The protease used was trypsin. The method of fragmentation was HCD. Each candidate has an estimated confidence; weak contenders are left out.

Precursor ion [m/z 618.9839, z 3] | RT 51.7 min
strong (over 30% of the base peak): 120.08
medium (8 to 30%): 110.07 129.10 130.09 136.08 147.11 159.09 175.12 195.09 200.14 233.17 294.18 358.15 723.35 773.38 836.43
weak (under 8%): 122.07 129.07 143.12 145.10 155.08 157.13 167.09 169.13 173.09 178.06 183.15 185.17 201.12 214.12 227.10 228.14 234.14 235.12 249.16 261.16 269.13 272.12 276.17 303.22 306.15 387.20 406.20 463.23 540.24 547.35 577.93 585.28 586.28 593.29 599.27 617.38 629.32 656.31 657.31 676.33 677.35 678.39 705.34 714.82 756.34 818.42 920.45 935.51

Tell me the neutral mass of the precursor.
Applying (m/z − 1.00728) × 3 yields 1853.930 Da.

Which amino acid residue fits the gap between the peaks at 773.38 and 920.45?
Between the peaks lies a gap of 147.07, matching phenylalanine (F), for which the residue mass is 147.07.

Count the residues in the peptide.
17 amino acid residues.

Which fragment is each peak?
147.11 y1, 234.14 y2, 406.20 y4, 676.33 y7, 773.38 y8, 387.20 y8++, 920.45 y9, 235.12 b2, 463.23 b4, 723.35 b6, 836.43 b7, 935.51 b8, 129.10 y1-H2O, 130.09 y1-NH3, 195.09 y4-NH3++, 705.34 b6-H2O, 818.42 b7-H2O, 155.08 internal-PG, 214.12 internal-NV, 227.10 internal-PE, 269.13 internal-PGN, 272.12 internal-VGD, 540.24 internal-PGNVGD, 110.07 H immonium, 120.08 F immonium, 136.08 Y immonium

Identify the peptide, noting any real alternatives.
* HPEVPYIVFPGNVGDSK [almost certain, 99%]

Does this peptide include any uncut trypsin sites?
There are none.